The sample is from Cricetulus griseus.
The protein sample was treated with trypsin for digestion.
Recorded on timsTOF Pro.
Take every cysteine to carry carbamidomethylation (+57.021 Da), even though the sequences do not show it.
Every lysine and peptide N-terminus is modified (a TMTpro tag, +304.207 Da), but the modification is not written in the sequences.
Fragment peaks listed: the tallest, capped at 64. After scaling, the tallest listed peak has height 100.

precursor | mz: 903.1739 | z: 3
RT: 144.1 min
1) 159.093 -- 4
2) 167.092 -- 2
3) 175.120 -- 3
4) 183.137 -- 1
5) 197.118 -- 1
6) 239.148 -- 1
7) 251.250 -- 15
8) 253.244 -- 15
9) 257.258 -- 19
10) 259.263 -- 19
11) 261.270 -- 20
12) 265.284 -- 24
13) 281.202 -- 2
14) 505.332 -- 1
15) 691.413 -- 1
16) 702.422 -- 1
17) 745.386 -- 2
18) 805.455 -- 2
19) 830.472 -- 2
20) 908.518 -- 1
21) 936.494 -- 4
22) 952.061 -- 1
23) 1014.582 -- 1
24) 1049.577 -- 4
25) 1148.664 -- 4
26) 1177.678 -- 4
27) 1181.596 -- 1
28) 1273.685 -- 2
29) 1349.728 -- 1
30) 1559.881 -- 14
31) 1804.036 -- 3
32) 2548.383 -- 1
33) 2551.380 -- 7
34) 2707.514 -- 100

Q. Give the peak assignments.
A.
  175.120 y1
  745.386 y7
  1177.678 y8
  1349.728 y10
  1559.881 y12
  505.332 b2
  691.413 b3
  805.455 b5
  936.494 b6
  1049.577 b7
  1148.664 b8
  2707.514 p
  159.093 Imm-W

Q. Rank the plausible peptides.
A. SLWGGMLVPIGDKPSSIADR, probability 99%

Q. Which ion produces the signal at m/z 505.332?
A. Peak at m/z 505.332, assigned b2: the first 2 residues (SL), charge 1+.

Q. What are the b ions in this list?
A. b2, b3, b5, b6, b7 and b8.